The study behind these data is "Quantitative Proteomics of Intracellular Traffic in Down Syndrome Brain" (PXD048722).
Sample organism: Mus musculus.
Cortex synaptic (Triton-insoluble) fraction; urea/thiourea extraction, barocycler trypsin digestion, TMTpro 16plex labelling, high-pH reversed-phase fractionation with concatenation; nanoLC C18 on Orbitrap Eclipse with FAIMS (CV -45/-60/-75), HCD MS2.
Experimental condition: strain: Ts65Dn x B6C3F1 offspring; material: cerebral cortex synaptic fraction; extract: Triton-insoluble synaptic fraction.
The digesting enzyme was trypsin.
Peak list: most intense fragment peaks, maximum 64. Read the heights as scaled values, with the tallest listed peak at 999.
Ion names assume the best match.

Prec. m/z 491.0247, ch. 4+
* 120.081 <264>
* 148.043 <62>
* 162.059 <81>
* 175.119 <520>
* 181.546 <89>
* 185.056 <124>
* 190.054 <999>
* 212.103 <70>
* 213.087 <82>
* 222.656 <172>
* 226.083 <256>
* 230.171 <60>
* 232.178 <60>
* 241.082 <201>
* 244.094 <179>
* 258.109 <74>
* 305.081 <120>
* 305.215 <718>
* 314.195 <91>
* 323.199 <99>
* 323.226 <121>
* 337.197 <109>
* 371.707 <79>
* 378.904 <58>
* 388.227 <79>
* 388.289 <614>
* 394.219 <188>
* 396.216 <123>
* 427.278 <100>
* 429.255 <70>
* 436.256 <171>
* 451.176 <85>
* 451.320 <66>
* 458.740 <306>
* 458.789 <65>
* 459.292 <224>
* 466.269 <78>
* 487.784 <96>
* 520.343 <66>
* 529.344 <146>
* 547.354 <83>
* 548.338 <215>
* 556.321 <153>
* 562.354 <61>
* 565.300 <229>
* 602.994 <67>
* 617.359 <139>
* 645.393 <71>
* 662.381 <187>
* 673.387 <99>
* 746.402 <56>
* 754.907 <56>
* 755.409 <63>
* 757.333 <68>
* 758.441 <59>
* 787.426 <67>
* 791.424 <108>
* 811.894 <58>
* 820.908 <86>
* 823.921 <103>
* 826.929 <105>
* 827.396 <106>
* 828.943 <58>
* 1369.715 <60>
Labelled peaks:
m/z 175.119: y1+
m/z 222.656: y3++
m/z 378.904: y6+++
m/z 466.269: y8+++
m/z 436.256: b1+
m/z 565.300: b2+
m/z 827.396: b4+
m/z 314.195: y2-NH3+
m/z 427.278: y3-NH3+
m/z 556.321: y4-NH3+
m/z 754.907: y9-NH3++
m/z 120.081: immonium F
m/z 305.215: cleaved tag
m/z 755.409: y9-NH3++ isotope
Likeliest peptide: (tmtpro)-MEFDEK(tmtpro)ELRR
Estimated confidence: very high, 98%
Modified residues: a TMTpro tag on the N-terminus and a TMTpro tag on K6 | Formula: C73[13C]14H143N19[15N]4O25S | Mass error: -0.0 ppm | Matched intensity: 29% | Bond coverage: 5 of 9 | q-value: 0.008 | Stretches of unproven order: F3-D4, E5-E7, L8-R9